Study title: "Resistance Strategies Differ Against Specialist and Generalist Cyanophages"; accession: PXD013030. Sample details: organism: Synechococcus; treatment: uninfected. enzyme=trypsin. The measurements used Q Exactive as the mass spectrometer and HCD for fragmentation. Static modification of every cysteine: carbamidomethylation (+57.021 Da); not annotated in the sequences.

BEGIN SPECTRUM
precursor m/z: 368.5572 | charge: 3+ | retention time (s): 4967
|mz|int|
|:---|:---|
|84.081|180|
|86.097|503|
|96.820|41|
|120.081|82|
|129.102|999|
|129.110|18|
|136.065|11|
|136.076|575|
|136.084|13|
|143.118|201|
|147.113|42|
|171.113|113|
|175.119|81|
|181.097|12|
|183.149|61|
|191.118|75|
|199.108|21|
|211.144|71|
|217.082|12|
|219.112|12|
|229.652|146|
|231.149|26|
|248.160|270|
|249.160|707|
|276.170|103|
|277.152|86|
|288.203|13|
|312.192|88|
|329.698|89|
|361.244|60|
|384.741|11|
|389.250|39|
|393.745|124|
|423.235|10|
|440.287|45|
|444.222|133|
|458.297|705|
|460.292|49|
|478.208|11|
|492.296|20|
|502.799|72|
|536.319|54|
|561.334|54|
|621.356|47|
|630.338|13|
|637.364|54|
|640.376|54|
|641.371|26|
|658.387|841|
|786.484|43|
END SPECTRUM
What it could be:
#1 VAFKPTATIR	almost certain
Modifications: none | Error: -0.1 ppm | Matched intensity: 36% | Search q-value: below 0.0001 | Measured neutral mass: 1102.650 Da
Peak identities:
| m/z | ion |
|---|---|
| 84.08 | imm(K-17) |
| 86.10 | imm(L/I) |
| 120.08 | imm(F) |
| 143.12 | a2 |
| 171.11 | b2 |
| 175.12 | y1 |
| 288.20 | y2 |
| 329.70 | y6^2 |
| 384.74 | y7-18^2 |
| 389.25 | y3 |
| 393.75 | y7^2 |
| 460.29 | y4 |
| 502.80 | y9^2 |
| 561.33 | y5 |
| 640.38 | y6-18 |
| 658.39 | y6 |
| 786.48 | y7 |